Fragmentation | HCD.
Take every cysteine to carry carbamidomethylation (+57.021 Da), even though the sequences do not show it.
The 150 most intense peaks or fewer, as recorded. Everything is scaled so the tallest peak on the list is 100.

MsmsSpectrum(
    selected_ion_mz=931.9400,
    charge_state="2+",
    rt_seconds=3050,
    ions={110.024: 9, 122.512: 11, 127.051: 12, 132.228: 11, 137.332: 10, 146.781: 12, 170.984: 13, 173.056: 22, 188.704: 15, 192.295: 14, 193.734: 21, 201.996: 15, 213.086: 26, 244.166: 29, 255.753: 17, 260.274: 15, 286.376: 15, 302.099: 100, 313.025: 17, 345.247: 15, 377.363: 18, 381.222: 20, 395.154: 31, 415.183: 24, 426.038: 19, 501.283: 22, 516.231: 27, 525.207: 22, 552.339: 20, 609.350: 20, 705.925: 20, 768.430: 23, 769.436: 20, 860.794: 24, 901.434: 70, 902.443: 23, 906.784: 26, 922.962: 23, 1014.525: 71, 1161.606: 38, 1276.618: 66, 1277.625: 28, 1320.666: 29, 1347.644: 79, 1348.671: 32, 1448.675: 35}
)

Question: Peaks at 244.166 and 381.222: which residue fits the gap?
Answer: The match is histidine (H): gap 137.056, residue mass 137.059.

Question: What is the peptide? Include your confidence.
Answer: GDELTADFLYEEVHPK
Certainty: 90%

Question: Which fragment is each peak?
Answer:
302.099	b3
1347.644	y11
1014.525	y8
901.434	y7
1276.618	y10
1161.606	y9
244.166	y2
1277.625	y10 13C
516.231	b5
415.183	b4
902.443	y7 13C
173.056	b2
381.222	y3

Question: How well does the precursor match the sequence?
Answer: The calculated m/z equals 931.9440; accordingly, the error equals -4.3 ppm.